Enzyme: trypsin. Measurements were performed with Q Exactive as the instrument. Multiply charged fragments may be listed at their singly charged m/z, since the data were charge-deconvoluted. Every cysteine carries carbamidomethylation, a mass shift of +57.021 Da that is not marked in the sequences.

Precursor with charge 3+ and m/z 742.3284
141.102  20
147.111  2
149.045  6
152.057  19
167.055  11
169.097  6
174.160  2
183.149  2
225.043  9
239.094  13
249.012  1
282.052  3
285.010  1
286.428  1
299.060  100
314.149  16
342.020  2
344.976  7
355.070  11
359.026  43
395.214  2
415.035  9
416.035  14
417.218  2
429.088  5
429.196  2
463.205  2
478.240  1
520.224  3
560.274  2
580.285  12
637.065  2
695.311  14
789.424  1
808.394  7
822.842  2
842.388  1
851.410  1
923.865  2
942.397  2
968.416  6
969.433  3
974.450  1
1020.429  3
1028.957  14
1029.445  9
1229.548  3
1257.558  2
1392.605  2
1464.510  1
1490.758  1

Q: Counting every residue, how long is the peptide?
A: It contains 18 residues.

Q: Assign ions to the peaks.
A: {"417.218": "y3 +QNR", "580.285": "y4 +Y", "695.311": "y5 +D", "808.394": "y6 +I", "968.416": "y7 +C", "1229.548": "y9 +NF", "1392.605": "y10 +Y", "822.842": "y12^2+ +HD", "923.865": "y14^2+ +SD", "1028.957": "y16^2+ +PI", "169.097": "b2 +AP", "1257.558": "b11", "1020.429": "y16-NH3^2+", "141.102": "a2"}

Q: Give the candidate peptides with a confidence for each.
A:
1) APPISDHDYNFCIDYQNR, confident

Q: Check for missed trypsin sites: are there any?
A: Count: 0.

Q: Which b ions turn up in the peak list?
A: b2 and b11.

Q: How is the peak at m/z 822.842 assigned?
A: The peak at m/z 822.842 is assigned to y12^2+, which represents the last 12 residues (HDYNFCIDYQNR), charge 2+.